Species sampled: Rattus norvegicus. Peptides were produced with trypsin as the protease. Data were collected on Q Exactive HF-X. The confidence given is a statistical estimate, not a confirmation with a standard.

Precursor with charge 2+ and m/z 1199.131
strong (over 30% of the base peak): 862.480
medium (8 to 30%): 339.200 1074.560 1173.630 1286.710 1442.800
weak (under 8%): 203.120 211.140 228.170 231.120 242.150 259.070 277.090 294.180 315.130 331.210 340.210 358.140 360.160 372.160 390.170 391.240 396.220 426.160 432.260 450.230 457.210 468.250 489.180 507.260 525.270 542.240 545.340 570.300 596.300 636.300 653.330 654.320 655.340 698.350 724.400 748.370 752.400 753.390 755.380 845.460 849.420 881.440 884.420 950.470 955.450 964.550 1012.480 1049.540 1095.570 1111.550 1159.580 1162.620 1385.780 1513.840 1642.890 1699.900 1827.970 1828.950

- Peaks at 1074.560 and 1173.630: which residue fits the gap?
  Taking the difference yields 99.070, in agreement with valine (V), residue mass 99.068.

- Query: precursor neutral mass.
  That works out to 2396.247 Da: (m/z − 1.00728) × 2.

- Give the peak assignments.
  331.21 (y3+), 432.26 (y4+), 545.34 (y5+), 862.48 (y8+), 1074.56 (y10+), 1173.63 (y11+), 1286.71 (y12+), 1385.78 (y13+), 1442.80 (y14+), 1513.84 (y15+), 1642.89 (y16+), 1699.90 (y17+), 1827.97 (y18+), 231.12 (b2+), 360.16 (b3+), 457.21 (b4+), 570.30 (b5+), 698.35 (b6+), 755.38 (b7+), 884.42 (b8+), 955.45 (b9+), 1012.48 (b10+), 1111.55 (b11+), 845.46 (y8-NH3+), 203.12 (a2+), 242.15 (IQ internal), 315.13 (QGE internal), 468.25 (EPIQ internal), 525.27 (PIQGE internal)

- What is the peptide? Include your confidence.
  {"MVEPIQGEAGVIVPDPGYLTGVR": "99%"}